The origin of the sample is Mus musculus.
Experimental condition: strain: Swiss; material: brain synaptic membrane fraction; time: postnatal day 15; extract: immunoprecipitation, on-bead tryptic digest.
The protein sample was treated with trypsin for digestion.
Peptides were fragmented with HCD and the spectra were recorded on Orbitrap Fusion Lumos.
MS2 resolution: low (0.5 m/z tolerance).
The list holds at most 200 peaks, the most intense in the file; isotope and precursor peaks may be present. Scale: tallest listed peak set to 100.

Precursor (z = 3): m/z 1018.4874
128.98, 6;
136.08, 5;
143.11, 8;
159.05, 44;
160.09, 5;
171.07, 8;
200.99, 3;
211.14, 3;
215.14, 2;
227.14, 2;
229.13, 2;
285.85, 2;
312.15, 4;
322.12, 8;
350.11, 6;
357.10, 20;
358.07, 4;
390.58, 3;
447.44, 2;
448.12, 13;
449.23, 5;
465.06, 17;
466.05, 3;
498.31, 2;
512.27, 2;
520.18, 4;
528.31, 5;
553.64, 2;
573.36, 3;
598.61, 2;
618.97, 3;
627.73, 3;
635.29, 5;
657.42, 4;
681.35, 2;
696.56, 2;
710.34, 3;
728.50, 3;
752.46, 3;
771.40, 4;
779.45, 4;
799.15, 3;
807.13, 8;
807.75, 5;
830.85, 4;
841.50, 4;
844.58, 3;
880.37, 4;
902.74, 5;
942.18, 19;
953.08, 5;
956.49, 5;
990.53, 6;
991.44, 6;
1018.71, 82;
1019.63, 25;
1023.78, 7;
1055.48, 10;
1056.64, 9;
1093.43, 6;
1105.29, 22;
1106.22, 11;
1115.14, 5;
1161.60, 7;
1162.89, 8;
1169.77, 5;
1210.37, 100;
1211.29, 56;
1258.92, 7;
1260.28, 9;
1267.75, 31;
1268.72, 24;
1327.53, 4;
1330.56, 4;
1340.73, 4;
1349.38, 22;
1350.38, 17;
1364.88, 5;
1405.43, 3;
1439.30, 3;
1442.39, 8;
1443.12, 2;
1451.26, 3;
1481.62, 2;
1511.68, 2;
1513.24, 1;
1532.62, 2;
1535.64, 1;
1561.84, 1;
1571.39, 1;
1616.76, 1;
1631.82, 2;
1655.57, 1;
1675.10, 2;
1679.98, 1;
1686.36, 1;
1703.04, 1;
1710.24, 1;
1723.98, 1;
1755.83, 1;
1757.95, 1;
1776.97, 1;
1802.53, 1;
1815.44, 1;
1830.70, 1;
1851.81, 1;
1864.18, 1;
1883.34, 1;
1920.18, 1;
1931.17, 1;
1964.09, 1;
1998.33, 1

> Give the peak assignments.
728.50 [y6]; 1055.48 [y9]; 528.31 [y9++]; 942.18 [y16++]; 1023.78 [y17++]; 1105.29 [y18++]; 1161.60 [y19++]; 1210.37 [y20++]; 807.13 [y20+++]; 1267.75 [y21++]; 1349.38 [y22++]; 1442.39 [y23++]; 171.07 [b2]; 357.10 [b3]; 520.18 [b4]; 635.29 [b5]; 710.34 [y6-H2O]; 990.53 [b8-H2O]; 143.11 [a2]; 136.08 [Y immonium]; 159.05 [W immonium]; 358.07 [b3 iso1]

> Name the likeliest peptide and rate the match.
* AVWYDPIYYPTSWQLDPTEGPNRER, probability 99%

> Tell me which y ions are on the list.
y6, y9, y16, y17, y18, y19, y20, y21, y22 and y23.

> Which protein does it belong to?
Lysosomal-trafficking regulator (Lyst, P97412), residues 2922 to 2946.